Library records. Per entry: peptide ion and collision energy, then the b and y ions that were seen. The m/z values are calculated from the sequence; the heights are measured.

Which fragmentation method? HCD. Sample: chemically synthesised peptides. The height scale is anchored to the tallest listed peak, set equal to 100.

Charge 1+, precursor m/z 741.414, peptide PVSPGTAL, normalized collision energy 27
132.102 1 y(1)
197.128 2 b(2)
203.139 1 y(2)
284.160 8 b(3)
304.187 2 y(3)
361.208 1 y(4)
381.213 1 b(4)
438.235 3 b(5)
458.261 100 y(5)
539.282 7 b(6)
545.293 36 y(6)
610.320 11 b(7)
644.361 1 y(7)

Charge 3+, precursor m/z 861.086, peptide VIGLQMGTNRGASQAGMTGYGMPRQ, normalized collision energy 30
147.076 6 y(1)
213.160 36 b(2)
270.181 66 b(3)
383.265 11 b(4)
400.230 24 y(3)
455.216 2 y(8)^2+
511.324 7 b(5)
531.271 5 y(4)
588.292 30 y(5)
599.822 2 b(12)^2+
642.364 4 b(6)
707.367 2 b(14)^2+
742.886 3 b(15)^2+
751.356 14 y(6)
771.396 3 b(16)^2+
808.377 34 y(7)
834.391 4 y(16)^2+
891.412 7 y(17)^2+
909.425 32 y(8)
941.936 8 y(18)^2+
970.447 58 y(19)^2+
1035.967 63 y(20)^2+
1040.465 8 y(9)
1097.487 26 y(10)
1099.996 70 y(21)^2+
1156.538 6 y(22)^2+
1168.524 15 y(11)
1185.049 100 y(23)^2+
1198.636 4 b(12)
1241.591 5 y(24)^2+
1285.668 2 b(13)
1296.582 3 y(12)
1383.614 3 y(13)
1413.727 2 b(14)
1511.673 2 y(15)

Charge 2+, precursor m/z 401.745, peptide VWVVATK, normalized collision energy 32
147.113 22 y(1)
248.160 59 y(2)
286.155 60 b(2)
319.198 79 y(3)
385.223 14 b(3)
418.266 52 y(4)
517.334 100 y(5)
703.414 37 y(6)

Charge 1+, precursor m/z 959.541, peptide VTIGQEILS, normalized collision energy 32
201.123 33 b(2)
219.134 13 y(2)
314.207 19 b(3)
332.218 2 y(3)
371.229 14 b(4)
499.287 34 b(5)
628.330 100 b(6)
741.414 26 b(7)
759.425 2 y(7)
854.498 2 b(8)
860.472 1 y(8)

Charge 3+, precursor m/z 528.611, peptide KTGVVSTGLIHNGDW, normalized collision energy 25
205.097 37 y(1)
230.150 1 b(2)
243.158 1 b(5)^2+
286.674 1 b(6)^2+
287.171 1 b(3)
320.124 5 y(2)
365.708 1 b(8)^2+
371.169 1 y(6)^2+
386.240 10 b(4)
422.250 1 b(9)^2+
427.711 2 y(7)^2+
456.222 3 y(8)^2+
485.308 14 b(5)
491.188 2 y(4)
506.746 3 y(9)^2+
547.322 5 b(11)^2+
550.262 1 y(10)^2+
572.340 7 b(6)
604.343 4 b(12)^2+
628.247 9 y(5)
632.854 7 b(13)^2+
673.388 7 b(7)
690.367 100 b(14)^2+
730.409 13 b(8)
741.331 18 y(6)
843.493 5 b(9)
854.416 5 y(7)
911.437 13 y(8)
956.578 4 b(10)
1012.485 3 y(9)
1099.517 2 y(10)

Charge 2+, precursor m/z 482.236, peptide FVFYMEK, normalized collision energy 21
147.113 1 y(1)
247.144 36 b(2)
276.155 2 y(2)
359.167 2 y(5)^2+
394.213 2 b(3)
407.196 4 y(3)
408.702 1 y(6)^2+
557.276 1 b(4)
570.259 8 y(4)
688.316 1 b(5)
717.328 100 y(5)
816.396 8 y(6)